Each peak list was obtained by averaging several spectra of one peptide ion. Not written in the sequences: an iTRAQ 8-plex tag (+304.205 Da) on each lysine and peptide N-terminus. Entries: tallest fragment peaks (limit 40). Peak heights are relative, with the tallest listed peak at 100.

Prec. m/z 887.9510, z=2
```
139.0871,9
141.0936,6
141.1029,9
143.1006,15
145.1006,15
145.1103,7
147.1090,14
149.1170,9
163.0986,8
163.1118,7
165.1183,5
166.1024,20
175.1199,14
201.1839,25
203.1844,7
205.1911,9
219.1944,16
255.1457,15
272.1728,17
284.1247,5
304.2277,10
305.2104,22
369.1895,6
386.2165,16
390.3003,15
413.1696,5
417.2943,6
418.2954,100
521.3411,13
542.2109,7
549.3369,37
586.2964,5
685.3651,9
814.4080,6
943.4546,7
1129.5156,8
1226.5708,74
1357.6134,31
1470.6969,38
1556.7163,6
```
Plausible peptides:
  LMPGEEEVAENPR, probability 99%
Modifications: only the fixed ones
Chemical formula: C68[13C]7H123N20[15N]O26S
Explained intensity: 63%
Source protein: Ribosomal RNA small subunit methyltransferase H (rsmH, P60390)
Protein positions: 287-299
Protein's organism: Escherichia coli
Stretches of unproven order: G4-E5, A9-E10
Fragment assignments: 175.1199: y1+, 255.1457: y2-NH3+, 272.1728: y2+, 284.1247: internal PGE, 305.2104: cleaved tag, 369.1895: y3-NH3+, 386.2165: y3+, 390.3003: a1+, 413.1696: internal PGEE, 418.2954: b1+, 521.3411: a2+, 542.2109: internal PGEEE, 549.3369: b2+, 586.2964: y5+, 685.3651: y6+, 814.4080: y7+, 943.4546: y8+, 1129.5156: y10+, 1226.5708: y11+, 1357.6134: y12+

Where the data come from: Organism of origin: Escherichia coli. Fragmentation type: HCD.